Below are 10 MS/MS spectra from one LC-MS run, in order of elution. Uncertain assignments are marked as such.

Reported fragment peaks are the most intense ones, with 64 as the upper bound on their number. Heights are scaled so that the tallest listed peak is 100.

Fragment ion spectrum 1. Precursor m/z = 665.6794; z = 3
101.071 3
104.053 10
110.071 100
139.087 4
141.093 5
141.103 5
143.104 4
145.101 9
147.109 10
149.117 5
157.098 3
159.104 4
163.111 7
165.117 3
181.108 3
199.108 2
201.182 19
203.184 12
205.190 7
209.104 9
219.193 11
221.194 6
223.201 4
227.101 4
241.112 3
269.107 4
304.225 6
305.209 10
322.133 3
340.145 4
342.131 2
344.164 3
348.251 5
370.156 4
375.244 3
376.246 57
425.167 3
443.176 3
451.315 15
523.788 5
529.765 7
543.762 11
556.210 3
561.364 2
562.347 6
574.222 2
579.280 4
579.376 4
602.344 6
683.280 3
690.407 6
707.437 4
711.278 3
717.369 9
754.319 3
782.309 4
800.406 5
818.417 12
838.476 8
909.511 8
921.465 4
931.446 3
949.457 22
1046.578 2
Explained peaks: imm. Q 101.071; imm. M 104.053; imm. H 110.071; int HA-CO 181.108; int PE-CO 199.108; int HA 209.104; int PE 227.101; int MH-CO 241.112; int MH 269.107; int MHA 340.145; int PEN(+0.98) 342.131; a_1 348.251; int TMH 370.156; b_1 376.246; int PEN(+0.98)T 443.176; y_1 451.315; y_6 2+ 523.788; b_7 2+ 543.762; y_2-H2O 561.364; y_2-NH3 562.347; b_8 2+ 579.280; y_2 579.376; b_3 602.344; y_3-NH3 690.407; y_3 707.437; int PEN(+0.98)TMH 711.278; b_4 717.369; b_5-H2O 800.406; b_5 818.417; y_4 838.476; y_5 909.511; a_6 921.465; b_6-H2O 931.446; b_6 949.457; y_6 1046.578
Possible identities:
* (+304.21)-APEN(+0.98)TMHAMQQK(+304.21) (confidence 99%)
Precursor neutral mass: 1994.016 Da | Stretches of unproven order: P2-E3

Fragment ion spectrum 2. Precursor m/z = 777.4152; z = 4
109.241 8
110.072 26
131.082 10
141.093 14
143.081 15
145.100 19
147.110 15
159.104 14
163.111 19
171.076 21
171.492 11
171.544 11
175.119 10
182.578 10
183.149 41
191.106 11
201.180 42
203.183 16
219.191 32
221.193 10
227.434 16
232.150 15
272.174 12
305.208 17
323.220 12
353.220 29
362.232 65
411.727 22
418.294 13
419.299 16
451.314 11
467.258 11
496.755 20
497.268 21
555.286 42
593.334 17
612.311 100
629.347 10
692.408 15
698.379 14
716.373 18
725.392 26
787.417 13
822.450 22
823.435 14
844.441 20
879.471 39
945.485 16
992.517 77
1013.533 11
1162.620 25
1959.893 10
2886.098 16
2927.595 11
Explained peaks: int P(+15.99)G-CO 143.081; int P(+15.99)G 171.076; y_1 175.119; y_2 272.174; b_1 362.232; y_8 2+ 411.727; y_10 2+ 496.755; y_5 555.286; y_6 612.311; b_4 629.347; y_7 725.392; y_8 822.450; y_9 879.471; y_10 992.517; y_12 1162.620
Possible identities:
* (+304.21)-GPP(+15.99)GP(+15.99)VGP(+15.99)SGK(+304.21)DGANGIP(+15.99)GPIGP(+15.99)P(+15.99)GPR (confidence 25%)
Precursor neutral mass: 3105.632 Da

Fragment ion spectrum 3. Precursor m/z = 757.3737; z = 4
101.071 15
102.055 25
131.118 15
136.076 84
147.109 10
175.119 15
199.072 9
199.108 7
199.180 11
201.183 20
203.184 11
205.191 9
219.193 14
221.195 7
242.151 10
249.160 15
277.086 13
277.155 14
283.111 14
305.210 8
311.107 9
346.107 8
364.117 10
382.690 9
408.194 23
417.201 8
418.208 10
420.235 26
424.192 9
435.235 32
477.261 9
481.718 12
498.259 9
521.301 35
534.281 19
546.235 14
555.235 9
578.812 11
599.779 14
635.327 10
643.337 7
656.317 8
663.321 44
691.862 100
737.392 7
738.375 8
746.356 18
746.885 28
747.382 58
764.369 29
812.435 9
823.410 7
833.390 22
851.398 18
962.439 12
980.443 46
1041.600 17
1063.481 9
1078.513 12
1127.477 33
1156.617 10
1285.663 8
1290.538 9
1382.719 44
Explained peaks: imm. Q 101.071; imm. E 102.055; imm. Y 136.076; y_1 175.119; int IQ 242.151; int YL-CO 249.160; int EM(+15.99) 277.086; int YL 277.155; int M(+15.99)Y-CO 283.111; cleaved tag 305.210; int M(+15.99)Y 311.107; int SEM(+15.99)-H2O 346.107; int SEM(+15.99) 364.117; y_3-NH3 418.208; b_1 420.235; y_3 435.235; b_2 477.261; y_6 2+ 521.301; b_3 534.281; y_7 2+ 578.812; a_4 635.327; y_8 2+ 643.337; b_4 663.321; y_9 2+ 691.862; b_5-H2O 746.356; y_10-H2O 2+ 746.885; y_10-NH3 2+ 747.382; b_5 764.369; y_11 2+ 812.435; a_6 823.410; b_6-H2O 833.390; b_6 851.398; b_7-H2O 962.439; b_7 980.443; y_6 1041.600; b_8-CH4SO 1063.481; b_8 1127.477; y_7 1156.617; y_8 1285.663; b_9 1290.538; y_9 1382.719
Possible identities:
* (+304.21)-N(+0.98)GGETSEM(+15.99)YLIQPEDSSK(+304.21)PYR (confidence 99%)
Precursor neutral mass: 3025.466 Da | Stretches of unproven order: I11-Q12, S16-K18, P19-Y20

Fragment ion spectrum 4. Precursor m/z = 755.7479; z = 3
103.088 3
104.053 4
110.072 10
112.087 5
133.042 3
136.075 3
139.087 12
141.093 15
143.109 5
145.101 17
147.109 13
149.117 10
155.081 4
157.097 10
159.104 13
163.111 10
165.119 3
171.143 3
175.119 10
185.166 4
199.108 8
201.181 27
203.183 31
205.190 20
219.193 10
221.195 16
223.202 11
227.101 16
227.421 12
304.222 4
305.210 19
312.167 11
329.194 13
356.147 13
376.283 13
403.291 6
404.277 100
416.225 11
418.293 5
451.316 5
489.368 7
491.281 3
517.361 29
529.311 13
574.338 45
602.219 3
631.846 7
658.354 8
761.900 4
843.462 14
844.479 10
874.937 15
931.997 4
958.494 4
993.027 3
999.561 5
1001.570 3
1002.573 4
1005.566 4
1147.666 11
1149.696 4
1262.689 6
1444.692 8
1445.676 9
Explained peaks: imm. M 104.053; imm. R-NH3 112.087; int PG 155.081; y_1 175.119; int PE-CO 199.108; int PE 227.101; cleaved tag 305.210; y_3-NH3 312.167; y_3 329.194; int PEE 356.147; a_1 376.283; b_1 404.277; y_4 416.225; a_2 489.368; b_2 517.361; y_5 529.311; y_8 2+ 574.338; y_9 2+ 631.846; y_6 658.354; y_11 2+ 761.900; y_13 2+ 874.937; y_8 1147.666; y_9 1262.689
Possible identities:
* (+304.21)-VIPEEMN(+0.98)GK(+304.21)ELSPGR (confidence 99%)
Precursor neutral mass: 2264.222 Da | Stretches of unproven order: P3-E4, E5-M6, G8-K9, P13-G14

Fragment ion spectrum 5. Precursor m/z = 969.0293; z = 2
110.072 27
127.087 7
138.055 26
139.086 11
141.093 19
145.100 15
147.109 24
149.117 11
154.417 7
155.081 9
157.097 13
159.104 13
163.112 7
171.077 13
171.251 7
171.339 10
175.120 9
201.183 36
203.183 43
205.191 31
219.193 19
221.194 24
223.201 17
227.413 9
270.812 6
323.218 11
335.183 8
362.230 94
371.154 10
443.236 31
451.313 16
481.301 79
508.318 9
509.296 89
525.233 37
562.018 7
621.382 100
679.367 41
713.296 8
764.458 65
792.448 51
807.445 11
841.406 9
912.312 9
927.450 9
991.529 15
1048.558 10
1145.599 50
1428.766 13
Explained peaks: int PG-CO 127.087; int PG 155.081; int P(+15.99)G 171.077; b_1 362.230; int PSGE 371.154; y_1 451.313; a_2 481.301; b_2 509.296; y_3 621.382; b_4 679.367; a_5 764.458; b_5 792.448; y_5 807.445; y_7 991.529; y_8 1048.558; y_9 1145.599; y_12 1428.766
Possible identities:
* (+304.21)-GFP(+15.99)GLPGPSGEP(+15.99)GK(+304.21) (confidence 75%)
Precursor neutral mass: 1936.044 Da

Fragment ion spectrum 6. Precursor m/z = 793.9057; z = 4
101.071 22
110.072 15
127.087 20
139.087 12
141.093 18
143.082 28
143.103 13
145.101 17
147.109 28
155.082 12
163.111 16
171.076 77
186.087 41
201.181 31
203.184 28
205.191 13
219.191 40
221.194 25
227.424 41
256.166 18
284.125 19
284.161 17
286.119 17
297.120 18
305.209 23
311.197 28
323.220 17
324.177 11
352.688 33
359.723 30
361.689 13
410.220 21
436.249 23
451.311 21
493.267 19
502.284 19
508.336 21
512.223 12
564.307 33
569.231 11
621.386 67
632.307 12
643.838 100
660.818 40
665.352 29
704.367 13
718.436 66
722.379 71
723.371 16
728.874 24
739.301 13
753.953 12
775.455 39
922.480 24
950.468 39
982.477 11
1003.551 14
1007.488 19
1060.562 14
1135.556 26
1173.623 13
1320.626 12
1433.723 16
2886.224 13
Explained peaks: imm. Q 101.071; int GP-CO 127.087; int P(+15.99)G-CO 143.082; int GP 155.082; int P(+15.99)G 171.076; int GQ 186.087; int P(+15.99)GP(+15.99) 284.125; int GIP(+15.99) 284.161; int GPM 286.119; cleaved tag 305.209; y_3 2+ 311.197; y_4 2+ 359.723; b_1 436.249; y_1 451.311; b_2 493.267; y_7 2+ 502.284; y_2 508.336; b_3 564.307; int P(+15.99)P(+15.99)GPMG 569.231; y_3 621.386; y_10 2+ 643.838; b_4 665.352; b_5-H2O 704.367; y_4 718.436; b_5 722.379; y_12 2+ 728.874; y_5 775.455; a_7 922.480; b_7 950.468; y_7 1003.551; b_8 1007.488; y_8 1060.562; b_9 1135.556; y_9 1173.623; b_11 1320.626; b_12 1433.723
Possible identities:
* (+304.21)-MGATGPMGQQGIP(+15.99)GIP(+15.99)GP(+15.99)P(+15.99)GPMGPP(+15.99)GK(+304.21) (confidence 70%)
Precursor neutral mass: 3171.594 Da

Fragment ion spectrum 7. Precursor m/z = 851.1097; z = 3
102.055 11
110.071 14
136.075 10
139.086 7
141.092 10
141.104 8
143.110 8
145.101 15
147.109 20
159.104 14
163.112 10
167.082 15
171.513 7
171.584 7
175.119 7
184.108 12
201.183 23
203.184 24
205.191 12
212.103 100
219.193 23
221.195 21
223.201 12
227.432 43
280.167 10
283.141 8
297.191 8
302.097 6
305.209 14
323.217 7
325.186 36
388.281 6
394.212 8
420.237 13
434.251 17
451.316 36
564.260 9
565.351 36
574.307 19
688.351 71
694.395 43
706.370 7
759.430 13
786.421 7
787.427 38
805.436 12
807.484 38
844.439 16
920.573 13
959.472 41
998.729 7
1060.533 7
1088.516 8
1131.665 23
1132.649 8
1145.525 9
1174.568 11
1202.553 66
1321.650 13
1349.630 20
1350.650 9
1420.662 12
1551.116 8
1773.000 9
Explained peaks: none
Possible identities: no reliable match
Precursor neutral mass: 2550.307 Da

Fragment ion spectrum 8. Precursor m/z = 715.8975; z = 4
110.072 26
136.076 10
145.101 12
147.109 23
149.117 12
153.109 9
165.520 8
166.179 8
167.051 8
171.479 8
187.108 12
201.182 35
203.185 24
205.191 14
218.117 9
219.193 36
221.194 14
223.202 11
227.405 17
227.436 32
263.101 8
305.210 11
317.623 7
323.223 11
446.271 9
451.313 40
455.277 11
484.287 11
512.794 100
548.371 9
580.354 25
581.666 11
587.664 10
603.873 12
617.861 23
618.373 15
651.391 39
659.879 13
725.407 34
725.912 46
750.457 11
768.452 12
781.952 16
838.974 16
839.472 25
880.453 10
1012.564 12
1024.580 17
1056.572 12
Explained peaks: int FD 263.101; cleaved tag 305.210; b_2-H2O 2+ 446.271; y_1 451.313; b_2 2+ 455.277; b_3 2+ 512.794; y_2 580.354; b_5 2+ 617.861; y_3 651.391; b_6-NH3 2+ 659.879; b_7 2+ 725.407; b_7 2+ 13C 725.912; y_4 750.457; b_8 2+ 781.952; b_9 2+ 838.974; b_9 2+ 13C 839.472; y_6 1012.564; b_3 1024.580
Possible identities:
* (+304.21)-K(+304.21)D(+57.02)DPLTNLNTAFDVAEK(+304.21) (confidence 60%)
* (+304.21)-K(+304.21)DD(+57.02)PLTNLNTAFDVAEK(+304.21) (confidence 15%)
Same sequence; the site is what is uncertain.
Precursor neutral mass: 2859.561 Da

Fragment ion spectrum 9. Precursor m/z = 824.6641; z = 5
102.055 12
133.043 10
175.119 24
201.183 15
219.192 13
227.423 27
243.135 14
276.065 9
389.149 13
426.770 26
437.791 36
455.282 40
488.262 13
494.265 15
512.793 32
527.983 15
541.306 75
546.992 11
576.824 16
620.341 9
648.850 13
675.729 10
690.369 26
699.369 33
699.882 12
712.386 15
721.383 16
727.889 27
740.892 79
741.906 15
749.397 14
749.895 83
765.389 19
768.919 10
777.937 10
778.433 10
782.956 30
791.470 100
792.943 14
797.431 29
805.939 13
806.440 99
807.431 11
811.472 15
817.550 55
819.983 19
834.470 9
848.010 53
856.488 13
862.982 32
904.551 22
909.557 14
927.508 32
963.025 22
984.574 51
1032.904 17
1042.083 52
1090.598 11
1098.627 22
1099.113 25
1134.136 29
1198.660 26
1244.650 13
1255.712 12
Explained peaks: none
Possible identities: not identified
Precursor neutral mass: 4118.284 Da

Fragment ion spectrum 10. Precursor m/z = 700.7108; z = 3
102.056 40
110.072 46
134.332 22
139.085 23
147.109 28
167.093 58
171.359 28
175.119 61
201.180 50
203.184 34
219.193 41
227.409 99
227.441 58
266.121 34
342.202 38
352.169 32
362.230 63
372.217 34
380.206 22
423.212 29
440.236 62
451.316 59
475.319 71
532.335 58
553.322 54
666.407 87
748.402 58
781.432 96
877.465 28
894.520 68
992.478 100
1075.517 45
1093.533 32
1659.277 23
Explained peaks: imm. E 102.056; imm. H 110.072; y_1 175.119; int IID 342.202; y_2-NH3 352.169; b_1 362.230; y_3-NH3 423.212; y_3 440.236; b_2 475.319; b_3 532.335; y_4 553.322; y_5 666.407; b_5 748.402; y_6 781.432; b_6 877.465; y_7 894.520; b_7 992.478; b_8-H2O 1075.517; b_8 1093.533
Possible identities:
* (+304.21)-GLGTDEDTIIDIIAH(+57.02)R (confidence 75%)
Precursor neutral mass: 2099.111 Da

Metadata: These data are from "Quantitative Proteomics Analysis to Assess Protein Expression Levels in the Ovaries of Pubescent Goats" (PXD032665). Sample from Capra hircus. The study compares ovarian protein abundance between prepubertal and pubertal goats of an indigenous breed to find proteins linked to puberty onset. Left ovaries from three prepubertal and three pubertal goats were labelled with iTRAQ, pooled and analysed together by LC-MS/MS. The sample: strain: Anhui white goat; material: ovary; itraq mix: prepubertal and pubertal ovaries. Proteolysis: trypsin. The instrument was Q Exactive HF.